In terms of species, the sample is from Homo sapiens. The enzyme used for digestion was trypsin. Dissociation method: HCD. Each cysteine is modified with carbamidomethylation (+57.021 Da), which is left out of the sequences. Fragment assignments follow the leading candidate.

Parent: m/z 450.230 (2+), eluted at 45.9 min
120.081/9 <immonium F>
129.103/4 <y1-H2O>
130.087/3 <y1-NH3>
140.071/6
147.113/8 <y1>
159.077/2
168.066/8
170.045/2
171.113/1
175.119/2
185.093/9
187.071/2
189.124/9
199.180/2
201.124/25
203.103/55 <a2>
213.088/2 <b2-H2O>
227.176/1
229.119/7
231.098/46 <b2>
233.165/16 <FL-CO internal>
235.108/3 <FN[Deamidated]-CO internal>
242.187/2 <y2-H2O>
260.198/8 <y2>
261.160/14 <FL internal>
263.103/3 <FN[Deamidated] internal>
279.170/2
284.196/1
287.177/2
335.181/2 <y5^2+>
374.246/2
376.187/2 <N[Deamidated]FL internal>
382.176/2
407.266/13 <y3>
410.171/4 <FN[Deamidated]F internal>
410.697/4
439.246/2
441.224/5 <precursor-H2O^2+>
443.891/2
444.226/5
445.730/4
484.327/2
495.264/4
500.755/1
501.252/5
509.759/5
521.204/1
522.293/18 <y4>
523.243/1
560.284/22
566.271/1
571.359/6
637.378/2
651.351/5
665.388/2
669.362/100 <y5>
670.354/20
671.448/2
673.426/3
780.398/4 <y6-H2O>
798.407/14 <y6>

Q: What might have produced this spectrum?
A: TEFN[Deamidated]FLK
Chance of being right: 99%
Also possible: none close

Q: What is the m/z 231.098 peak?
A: It is b2 at m/z 231.098: the first 2 residues (TE), charge 1+.